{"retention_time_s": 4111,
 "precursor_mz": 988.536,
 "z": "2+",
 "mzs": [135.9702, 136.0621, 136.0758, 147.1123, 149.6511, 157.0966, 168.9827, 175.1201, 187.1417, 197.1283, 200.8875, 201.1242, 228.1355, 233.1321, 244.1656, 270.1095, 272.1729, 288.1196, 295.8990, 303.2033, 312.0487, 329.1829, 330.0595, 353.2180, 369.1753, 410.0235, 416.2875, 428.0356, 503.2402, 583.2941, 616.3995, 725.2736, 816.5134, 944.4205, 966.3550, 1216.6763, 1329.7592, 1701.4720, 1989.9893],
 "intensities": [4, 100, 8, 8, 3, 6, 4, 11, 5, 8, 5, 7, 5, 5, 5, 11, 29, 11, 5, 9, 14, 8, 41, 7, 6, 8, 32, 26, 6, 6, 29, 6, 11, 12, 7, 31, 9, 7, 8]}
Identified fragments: 147.1123: y1, 303.2033: y3, 416.2875: y4, 616.3995: y6, 816.5134: y8, 1216.6763: y12, 1329.7592: y13, 157.0966: b2, 369.1753: b4-18, 270.1095: internal GET-18, 288.1196: internal GET
Top hit: VGETLM[Oxidation]IGDEVTVTVLGVK (90%)
Share of listed intensity explained: 31%; Bond coverage: 8 of 18; Measured neutral mass: 1975.057 Da

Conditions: Digestion: trypsin.